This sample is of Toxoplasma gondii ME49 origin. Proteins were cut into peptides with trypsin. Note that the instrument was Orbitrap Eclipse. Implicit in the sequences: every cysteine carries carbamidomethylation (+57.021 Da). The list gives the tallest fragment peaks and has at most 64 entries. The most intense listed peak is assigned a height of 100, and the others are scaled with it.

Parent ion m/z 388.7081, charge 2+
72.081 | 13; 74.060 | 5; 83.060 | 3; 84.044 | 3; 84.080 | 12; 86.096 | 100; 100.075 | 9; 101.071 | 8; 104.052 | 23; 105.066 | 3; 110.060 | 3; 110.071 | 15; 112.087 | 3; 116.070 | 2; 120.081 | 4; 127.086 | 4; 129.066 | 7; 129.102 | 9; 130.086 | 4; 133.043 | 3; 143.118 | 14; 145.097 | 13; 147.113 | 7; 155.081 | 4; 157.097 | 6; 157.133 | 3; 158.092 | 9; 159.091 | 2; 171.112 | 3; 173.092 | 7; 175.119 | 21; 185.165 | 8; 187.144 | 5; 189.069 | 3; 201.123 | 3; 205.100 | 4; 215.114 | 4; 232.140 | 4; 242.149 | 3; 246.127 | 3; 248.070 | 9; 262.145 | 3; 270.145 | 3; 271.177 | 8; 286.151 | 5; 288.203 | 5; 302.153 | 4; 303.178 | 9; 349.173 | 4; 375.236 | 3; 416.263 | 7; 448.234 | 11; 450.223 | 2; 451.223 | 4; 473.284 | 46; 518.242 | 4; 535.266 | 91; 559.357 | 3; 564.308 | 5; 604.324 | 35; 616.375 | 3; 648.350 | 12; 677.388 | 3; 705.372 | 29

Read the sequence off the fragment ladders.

Converting the precursor at m/z 388.7081 (2+) to neutral mass gives 775.402 Da.

y series, C-terminal end first, starting from the mass of water plus a proton (19.018):
y1 175.119: +156.101 = R
y2 288.203: +113.084 = L/I
y3 448.234: +160.031 = C(+57.02)
y4 535.266: +87.032 = S
y5 648.350: +113.084 = L/I
y6 705.372: +57.022 = G
The last y ion falls 71.04 short of MH+, which corresponds to A

The b ladder begins at 1.007 (a proton) and is read from the N-terminus:
b? 129.066: +128.059 = a gap that may be Q, or A + G (this step gives no order)
b? 242.149: +113.083 = L/I

We match the spectrum to AGISCIR, calculated mass 775.401 Da. The masses do not tell L from I, so that choice is not read from the ladders.

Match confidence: 99%
Fragment matches:
m/z 86.096: L/I immonium
m/z 101.071: a2
m/z 112.087: R-NH3 immonium
m/z 129.066: b2
m/z 133.043: C(cam) immonium
m/z 143.118: int(GI-CO)
m/z 158.092: y1-NH3
m/z 171.112: int(GI)
m/z 175.119: y1
m/z 201.123: int(IS)
m/z 242.149: b3
m/z 248.070: int(SC)
m/z 271.177: y2-NH3
m/z 288.203: y2
m/z 448.234: y3
m/z 518.242: y4-NH3
m/z 535.266: y4
m/z 648.350: y5
m/z 705.372: y6